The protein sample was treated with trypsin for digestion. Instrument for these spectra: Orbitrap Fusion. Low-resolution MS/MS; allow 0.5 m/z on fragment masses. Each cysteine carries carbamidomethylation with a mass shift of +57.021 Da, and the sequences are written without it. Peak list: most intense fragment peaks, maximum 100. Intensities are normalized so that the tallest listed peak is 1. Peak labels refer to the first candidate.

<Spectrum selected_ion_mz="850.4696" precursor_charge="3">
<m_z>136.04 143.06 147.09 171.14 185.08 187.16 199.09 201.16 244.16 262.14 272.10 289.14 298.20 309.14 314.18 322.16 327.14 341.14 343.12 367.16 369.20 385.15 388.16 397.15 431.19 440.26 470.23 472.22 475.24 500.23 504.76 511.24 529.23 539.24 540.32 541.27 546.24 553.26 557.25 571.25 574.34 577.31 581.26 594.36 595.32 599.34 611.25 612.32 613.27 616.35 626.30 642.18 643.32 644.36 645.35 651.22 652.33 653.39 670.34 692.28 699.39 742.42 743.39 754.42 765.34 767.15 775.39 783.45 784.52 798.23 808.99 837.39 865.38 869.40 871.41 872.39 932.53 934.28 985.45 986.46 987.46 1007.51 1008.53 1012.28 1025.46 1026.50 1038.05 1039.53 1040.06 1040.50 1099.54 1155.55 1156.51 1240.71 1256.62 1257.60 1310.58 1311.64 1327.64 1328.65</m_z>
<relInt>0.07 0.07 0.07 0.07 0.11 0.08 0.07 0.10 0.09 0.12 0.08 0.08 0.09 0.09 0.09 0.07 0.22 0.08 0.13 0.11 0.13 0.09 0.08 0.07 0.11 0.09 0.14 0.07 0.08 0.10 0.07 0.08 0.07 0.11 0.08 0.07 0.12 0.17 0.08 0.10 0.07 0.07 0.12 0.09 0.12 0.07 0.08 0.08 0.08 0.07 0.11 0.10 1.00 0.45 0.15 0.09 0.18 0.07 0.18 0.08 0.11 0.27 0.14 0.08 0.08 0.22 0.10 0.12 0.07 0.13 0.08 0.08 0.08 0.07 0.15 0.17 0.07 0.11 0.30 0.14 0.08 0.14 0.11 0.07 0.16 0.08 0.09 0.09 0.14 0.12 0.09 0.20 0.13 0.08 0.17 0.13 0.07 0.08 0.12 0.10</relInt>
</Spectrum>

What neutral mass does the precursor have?
2548.387 Da. Working: subtract the proton mass 1.00728 from the m/z, then multiply by 3.

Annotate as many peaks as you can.
y2 +NR 289.14, y3 +V 388.16, y4 +S 475.24, y5 +A 546.24, y6 +P 643.32, y6^2 322.16, y7 +V 742.42, y8 +E 871.41, y9 +N 985.45, y11 +GI 1155.55, y12 +T 1256.62, y13 +A 1327.64, b2 +LA 185.08, b3 +I 298.20, b4 +S 385.15, b8 783.45, b12^2 612.32, b21^2 1038.05, y2-17 272.10, y5-17 529.23, y6-17 626.30, b4-18 367.16, b6-18 595.32, y6+i 644.36, y7+i 743.39, b8+i 784.52, y9+i 986.46, y11+i 1156.51, y12+i 1257.60, y13+i 1328.65

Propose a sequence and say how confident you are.
LAISLDAVPTQLATGINEVPASVNR
How sure: high, 99%

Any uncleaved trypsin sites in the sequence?
None present.

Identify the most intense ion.
The ion at m/z 643.32 is y6, corresponding to the last 6 residues (PASVNR), charge 1+.

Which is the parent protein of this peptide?
Large ribosomal subunit protein uL10 (rplJ, Q119S8), residues 151 to 175.